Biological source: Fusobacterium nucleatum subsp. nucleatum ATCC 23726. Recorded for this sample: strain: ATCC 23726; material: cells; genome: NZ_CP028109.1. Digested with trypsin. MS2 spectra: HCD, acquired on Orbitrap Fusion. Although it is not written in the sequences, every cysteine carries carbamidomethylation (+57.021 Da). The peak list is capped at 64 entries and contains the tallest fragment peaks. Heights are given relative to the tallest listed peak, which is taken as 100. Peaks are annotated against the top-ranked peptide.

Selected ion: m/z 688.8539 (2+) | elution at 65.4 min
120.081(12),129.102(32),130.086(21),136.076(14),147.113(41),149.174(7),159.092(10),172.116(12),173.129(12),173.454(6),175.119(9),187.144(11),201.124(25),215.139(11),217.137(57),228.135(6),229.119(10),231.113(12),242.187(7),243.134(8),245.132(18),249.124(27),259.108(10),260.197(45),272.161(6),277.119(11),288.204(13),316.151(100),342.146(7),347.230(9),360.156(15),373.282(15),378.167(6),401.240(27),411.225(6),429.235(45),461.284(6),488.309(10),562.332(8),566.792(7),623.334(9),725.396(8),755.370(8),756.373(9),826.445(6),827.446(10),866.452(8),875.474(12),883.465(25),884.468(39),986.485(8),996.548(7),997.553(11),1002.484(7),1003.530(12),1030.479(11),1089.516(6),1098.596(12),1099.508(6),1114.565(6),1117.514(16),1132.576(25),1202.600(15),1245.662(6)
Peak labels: 147.113 [y1 +K], 260.197 [y2 +L], 347.230 [y3 +S], 875.474 [y7], 1003.530 [y8 +Q], 1132.576 [y9 +E], 566.792 [y9^2], 1245.662 [y10 +L], 623.334 [y10^2], 245.132 [b2 +ML], 1030.479 [b8], 1117.514 [b9 +S], 129.102 [y1-18], 130.086 [y1-17], 242.187 [y2-18], 429.235 [y7-18^2], 1114.565 [y9-18], 1099.508 [b9-18], 217.137 [a2], 1002.484 [a8], 1089.516 [a9], 159.092 [immonium W]
Rank 1: MLEQGRWESLK (99%)
Mods: none
Molecular formula: C60H97N17O18S
Calculated monoisotopic mass: 1375.6918 Da
Share of listed intensity explained: 41%
Bonds covered: 7 of 10
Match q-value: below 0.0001
Protein: Ribosome biogenesis GTPase A (ylqF, D5RD51)
Observed mass: 1375.693 Da
Likely interfering peptide: EFTLGTYTGTRK, charge 2, m/z 687.36; its peaks: 277.119 [b2], 378.167 [b3], 461.284 [y4], 562.332 [y5], 725.396 [y6], 826.445 [y7], 883.465 [y8], 996.548 [y9]